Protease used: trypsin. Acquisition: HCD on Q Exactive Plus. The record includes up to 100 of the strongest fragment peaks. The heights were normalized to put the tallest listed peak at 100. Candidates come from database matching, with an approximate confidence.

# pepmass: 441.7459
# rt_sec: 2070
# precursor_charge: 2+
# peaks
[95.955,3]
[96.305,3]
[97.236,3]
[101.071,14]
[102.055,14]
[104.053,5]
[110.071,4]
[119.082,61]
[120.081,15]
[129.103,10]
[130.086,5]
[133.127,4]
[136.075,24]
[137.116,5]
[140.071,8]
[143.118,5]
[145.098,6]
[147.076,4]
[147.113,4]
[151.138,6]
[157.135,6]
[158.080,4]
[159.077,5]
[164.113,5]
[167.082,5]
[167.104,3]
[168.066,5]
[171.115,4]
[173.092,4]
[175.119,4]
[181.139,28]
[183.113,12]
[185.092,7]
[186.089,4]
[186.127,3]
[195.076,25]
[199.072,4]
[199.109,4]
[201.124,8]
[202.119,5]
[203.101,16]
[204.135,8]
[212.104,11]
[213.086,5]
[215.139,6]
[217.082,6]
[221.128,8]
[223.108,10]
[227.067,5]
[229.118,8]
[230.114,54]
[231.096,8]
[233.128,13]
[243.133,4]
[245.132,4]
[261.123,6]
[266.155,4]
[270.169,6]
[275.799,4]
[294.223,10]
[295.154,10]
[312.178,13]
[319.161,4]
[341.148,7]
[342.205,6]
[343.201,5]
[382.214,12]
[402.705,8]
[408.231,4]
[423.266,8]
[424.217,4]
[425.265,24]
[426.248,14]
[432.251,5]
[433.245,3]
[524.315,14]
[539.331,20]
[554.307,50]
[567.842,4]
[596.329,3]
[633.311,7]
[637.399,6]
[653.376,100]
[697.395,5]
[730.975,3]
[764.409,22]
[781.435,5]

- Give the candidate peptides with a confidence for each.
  {"TQVELMR[+6.0201]": "almost certain"}

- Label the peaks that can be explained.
  y1+ 181.14
y2+ 312.18
y3+ 425.27
y4+ 554.31
y5+ 653.38
y6+ 781.44
b2+ 230.11
y1-NH3+ 164.11
y2-NH3+ 295.15
y6-NH3+ 764.41
y6-H2O++ 382.21
b2-H2O+ 212.10
b2-NH3+ 213.09
a2+ 202.12
int(VEL) 342.21
imm(Q) 101.07
imm(E) 102.06
imm(M) 104.05